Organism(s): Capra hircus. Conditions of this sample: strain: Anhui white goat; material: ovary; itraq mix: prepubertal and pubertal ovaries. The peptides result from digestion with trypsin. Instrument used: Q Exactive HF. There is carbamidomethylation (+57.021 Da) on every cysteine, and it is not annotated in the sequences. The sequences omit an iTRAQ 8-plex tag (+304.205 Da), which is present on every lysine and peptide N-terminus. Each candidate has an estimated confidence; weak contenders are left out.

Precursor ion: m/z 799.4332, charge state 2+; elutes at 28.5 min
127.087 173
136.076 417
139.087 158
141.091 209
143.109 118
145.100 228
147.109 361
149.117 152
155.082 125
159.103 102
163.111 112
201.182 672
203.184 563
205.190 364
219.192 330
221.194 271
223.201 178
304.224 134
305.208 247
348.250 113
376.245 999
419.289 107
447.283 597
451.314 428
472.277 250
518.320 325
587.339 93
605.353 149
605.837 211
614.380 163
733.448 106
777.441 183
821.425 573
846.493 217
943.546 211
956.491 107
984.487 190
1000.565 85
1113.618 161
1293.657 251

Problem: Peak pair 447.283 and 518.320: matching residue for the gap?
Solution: The separation is 71.037, consistent with alanine (A) at residue mass 71.037.

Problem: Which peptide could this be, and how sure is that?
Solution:
1. AAASTDYYK (99%)

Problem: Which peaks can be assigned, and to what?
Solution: 136.08 (immonium Y) | 305.21 (intact tag) | 348.25 (a1) | 376.25 (b1) | 419.29 (a2) | 447.28 (b2) | 451.31 (y1) | 518.32 (b3) | 587.34 (b4-H2O) | 605.35 (b4) | 614.38 (y2) | 777.44 (y3) | 821.43 (b6) | 956.49 (a7) | 984.49 (b7)